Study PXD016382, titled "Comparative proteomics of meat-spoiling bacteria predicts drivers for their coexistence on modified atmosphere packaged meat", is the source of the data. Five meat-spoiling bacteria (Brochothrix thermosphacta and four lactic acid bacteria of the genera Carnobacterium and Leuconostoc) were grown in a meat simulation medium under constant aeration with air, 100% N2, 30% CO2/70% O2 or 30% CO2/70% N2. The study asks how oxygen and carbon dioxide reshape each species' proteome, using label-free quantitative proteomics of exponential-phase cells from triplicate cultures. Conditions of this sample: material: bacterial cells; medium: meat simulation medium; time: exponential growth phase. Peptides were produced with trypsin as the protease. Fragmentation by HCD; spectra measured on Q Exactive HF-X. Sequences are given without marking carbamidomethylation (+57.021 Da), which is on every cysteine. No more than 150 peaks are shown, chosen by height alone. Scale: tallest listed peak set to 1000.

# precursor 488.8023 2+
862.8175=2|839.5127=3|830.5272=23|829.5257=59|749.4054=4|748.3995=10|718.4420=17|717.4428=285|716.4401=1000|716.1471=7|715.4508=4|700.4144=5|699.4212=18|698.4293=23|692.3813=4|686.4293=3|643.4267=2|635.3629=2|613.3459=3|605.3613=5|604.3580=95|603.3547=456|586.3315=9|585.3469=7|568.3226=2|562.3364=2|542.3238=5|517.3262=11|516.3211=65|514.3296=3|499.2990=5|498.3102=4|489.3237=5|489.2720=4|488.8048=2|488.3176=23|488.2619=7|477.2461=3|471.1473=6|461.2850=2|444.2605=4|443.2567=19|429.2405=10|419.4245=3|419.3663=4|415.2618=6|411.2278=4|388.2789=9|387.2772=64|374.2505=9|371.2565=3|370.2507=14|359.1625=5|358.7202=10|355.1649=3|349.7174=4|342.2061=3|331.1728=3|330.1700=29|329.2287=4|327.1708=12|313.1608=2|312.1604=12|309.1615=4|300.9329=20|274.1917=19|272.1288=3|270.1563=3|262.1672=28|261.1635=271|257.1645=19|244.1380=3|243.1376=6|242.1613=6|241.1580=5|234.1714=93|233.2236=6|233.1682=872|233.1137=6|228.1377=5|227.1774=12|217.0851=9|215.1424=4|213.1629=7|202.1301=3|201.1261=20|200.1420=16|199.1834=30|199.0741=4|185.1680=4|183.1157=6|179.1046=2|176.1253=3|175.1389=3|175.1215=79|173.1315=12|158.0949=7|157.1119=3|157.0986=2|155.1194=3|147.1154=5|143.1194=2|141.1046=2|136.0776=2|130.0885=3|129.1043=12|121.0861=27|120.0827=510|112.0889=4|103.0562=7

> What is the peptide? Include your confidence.
FIISELVR
Confidence in the match: secure

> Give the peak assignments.
* 716.4401 = y_6+
* 233.1682 = a_2+
* 120.0827 = imm F
* 603.3547 = y_5+
* 717.4428 = y_6+ iso1
* 261.1635 = b_2+
* 604.3580 = y_5+ iso1
* 234.1714 = a_2+ iso1
* 175.1215 = y_1+
* 516.3211 = y_4+
* 387.2772 = y_3+
* 829.5257 = y_7+
* 199.1834 = int II-CO
* 330.1700 = int ISE
* 262.1672 = b_2+ iso1
* 121.0861 = imm F iso1
* 830.5272 = y_7+ iso1
* 698.4293 = y_6-H2O+
* 201.1261 = int IS
* 443.2567 = int IISE
* 274.1917 = y_2+
* 257.1645 = y_2-NH3+
* 718.4420 = y_6+ iso2
* 370.2507 = y_3-NH3+
* 312.1604 = int ISE-H2O
* 173.1315 = int IS-CO
* 227.1774 = int II
* 517.3262 = y_4+ iso1
* 429.2405 = int SELV
* 358.7202 = y_6++
* 388.2789 = y_3+ iso1
* 374.2505 = b_3+
* 586.3315 = y_5-NH3+
* 217.0851 = int SE
* 158.0949 = y_1-NH3+
* 213.1629 = int LV
* 585.3469 = y_5-H2O+
* 183.1157 = int IS-H2O
* 243.1376 = int EL
* 499.2990 = y_4-NH3+
* 605.3613 = y_5+ iso2
* 185.1680 = int LV-CO
* 215.1424 = int EL-CO
* 199.0741 = int SE-H2O
* 112.0889 = imm R-NH3
* 349.7174 = y_6-H2O++
* 444.2605 = int IISE iso1
* 498.3102 = y_4-H2O+
* 176.1253 = y_1+ iso1
* 331.1728 = int ISE iso1
* 342.2061 = int ELV
* 202.1301 = int IS iso1
* 371.2565 = y_3-NH3+ iso1
* 157.1119 = y_1-H2O+
* 461.2850 = b_4+
* 488.8048 = precursor++
* 313.1608 = int ISE-H2O iso1

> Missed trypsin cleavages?
No, none.

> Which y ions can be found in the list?
y1, y2, y3, y4, y5, y6 and y7.

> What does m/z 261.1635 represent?
m/z: 261.1635 | Ion: b_2+ | Description: the first 2 residues (FI), charge 1+